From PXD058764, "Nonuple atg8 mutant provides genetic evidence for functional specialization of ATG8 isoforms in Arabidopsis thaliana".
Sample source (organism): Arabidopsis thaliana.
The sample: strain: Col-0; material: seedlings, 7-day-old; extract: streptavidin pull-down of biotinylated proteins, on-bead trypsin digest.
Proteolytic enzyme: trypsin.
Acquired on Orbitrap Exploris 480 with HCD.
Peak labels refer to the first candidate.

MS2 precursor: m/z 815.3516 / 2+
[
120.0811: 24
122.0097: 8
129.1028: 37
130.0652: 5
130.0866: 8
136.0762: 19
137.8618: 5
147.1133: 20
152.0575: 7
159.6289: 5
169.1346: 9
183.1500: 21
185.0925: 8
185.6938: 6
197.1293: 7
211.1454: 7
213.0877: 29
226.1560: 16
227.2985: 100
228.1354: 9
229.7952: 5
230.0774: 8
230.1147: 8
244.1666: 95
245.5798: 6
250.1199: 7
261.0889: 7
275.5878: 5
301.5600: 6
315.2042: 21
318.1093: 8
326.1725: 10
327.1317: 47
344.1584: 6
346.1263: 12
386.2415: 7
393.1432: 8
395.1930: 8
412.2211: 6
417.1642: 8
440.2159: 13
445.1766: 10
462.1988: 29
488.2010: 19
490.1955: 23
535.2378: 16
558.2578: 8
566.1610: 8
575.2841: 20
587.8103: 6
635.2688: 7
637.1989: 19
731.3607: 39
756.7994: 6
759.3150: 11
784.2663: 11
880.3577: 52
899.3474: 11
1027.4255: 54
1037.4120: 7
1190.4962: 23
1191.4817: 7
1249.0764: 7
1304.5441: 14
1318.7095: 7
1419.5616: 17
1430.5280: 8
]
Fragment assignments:
147.11: y1 +K
244.17: y2 +P
315.20: y3 +A
386.24: y4 +A
535.24: y5 +C[Methylthio]
731.36: y7 +PV
880.36: y8 +C[Methylthio]
1027.43: y9 +F
1190.50: y10 +Y
1304.54: y11 +N
1419.56: y12 +D
211.15: b2 +LP
326.17: b3 +D
440.22: b4 +N
899.35: b7 +YFC[Methylthio]
129.10: y1-18
130.09: y1-17
226.16: y2-18
183.15: a2
412.22: a4
169.13: internal PV-28
185.09: internal PD-28
197.13: internal PV
213.09: internal PD
230.08: internal DN
327.13: internal PDN
346.13: internal C[Methylthio]PV
393.14: internal DNY
417.16: internal PVC[Methylthio]A
488.20: internal PVC[Methylthio]AA
490.20: internal PDNY
120.08: imm(F)
136.08: imm(Y)
What it could be:
#1 LPDNYFC[Methylthio]PVC[Methylthio]AAPK (99%)
Mods: methylthio (MMTS) blocking on C7 and methylthio (MMTS) blocking on C10
Calculated mass: 1628.6859 Da
Matched intensity: 65%
Bond coverage: 11 of 13
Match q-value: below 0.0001
Neutral mass: 1628.689 Da
Residues the ladder does not order: L1-P2, P8-V9